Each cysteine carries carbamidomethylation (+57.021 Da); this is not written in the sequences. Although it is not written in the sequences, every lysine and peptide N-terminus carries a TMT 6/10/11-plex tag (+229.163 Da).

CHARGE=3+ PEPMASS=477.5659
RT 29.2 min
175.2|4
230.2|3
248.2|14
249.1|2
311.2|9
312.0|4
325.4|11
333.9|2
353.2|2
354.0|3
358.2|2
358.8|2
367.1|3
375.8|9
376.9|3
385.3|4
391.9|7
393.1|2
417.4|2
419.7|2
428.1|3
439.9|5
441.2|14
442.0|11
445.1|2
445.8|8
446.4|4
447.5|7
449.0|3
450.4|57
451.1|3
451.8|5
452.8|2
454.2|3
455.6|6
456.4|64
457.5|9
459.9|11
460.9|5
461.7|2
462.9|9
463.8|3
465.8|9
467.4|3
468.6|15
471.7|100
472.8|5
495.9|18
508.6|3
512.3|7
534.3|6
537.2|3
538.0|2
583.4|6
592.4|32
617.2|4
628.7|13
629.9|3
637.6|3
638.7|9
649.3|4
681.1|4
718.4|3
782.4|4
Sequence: QPGHTM[Oxidation]AQCR
Confidence in the match: confident
PTMs: oxidation on M6
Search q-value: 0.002
Protein: protein-tyrosine-phosphatase (PAPYR_2310, A0ABQ8UQ43)
Residues: 376-385
Observed mass: 1429.676 Da
Residues whose order the peaks leave open: P2-G3, A7-C9
Fragment assignments:
175.2|4 = y1
230.2|3 = ?
248.2|14 = ?
249.1|2 = ?
311.2|9 = ?
312.0|4 = ?
325.4|11 = b4(2+)
333.9|2 = ?
353.2|2 = ?
354.0|3 = ?
358.2|2 = b1
358.8|2 = ?
367.1|3 = ?
375.8|9 = b5(2+)
376.9|3 = ?
385.3|4 = ?
391.9|7 = ?
393.1|2 = ?
417.4|2 = ?
419.7|2 = ?
428.1|3 = ?
439.9|5 = ?
441.2|14 = ?
442.0|11 = ?
445.1|2 = ?
445.8|8 = ?
446.4|4 = ?
447.5|7 = ?
449.0|3 = ?
450.4|57 = ?
451.1|3 = ?
451.8|5 = ?
452.8|2 = ?
454.2|3 = ?
455.6|6 = ?
456.4|64 = ?
457.5|9 = ?
459.9|11 = ?
460.9|5 = ?
461.7|2 = ?
462.9|9 = ?
463.8|3 = ?
465.8|9 = ?
467.4|3 = ?
468.6|15 = ?
471.7|100 = p-H2O(3+)
472.8|5 = ?
495.9|18 = ?
508.6|3 = ?
512.3|7 = b3
534.3|6 = y4
537.2|3 = ?
538.0|2 = ?
583.4|6 = ?
592.4|32 = ?
617.2|4 = ?
628.7|13 = b9(2+)
629.9|3 = ?
637.6|3 = ?
638.7|9 = ?
649.3|4 = b4
681.1|4 = ?
718.4|3 = ?
782.4|4 = y6

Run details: Sample origin: Paratrimastix pyriformis. Experimental condition: material: cells; tmt channels: differential centrifugation subcellular fractions (LOPIT). Enzyme: trypsin. Recorded with CID fragmentation (instrument: Orbitrap Fusion). Low-resolution MS/MS; allow 0.5 m/z on fragment masses.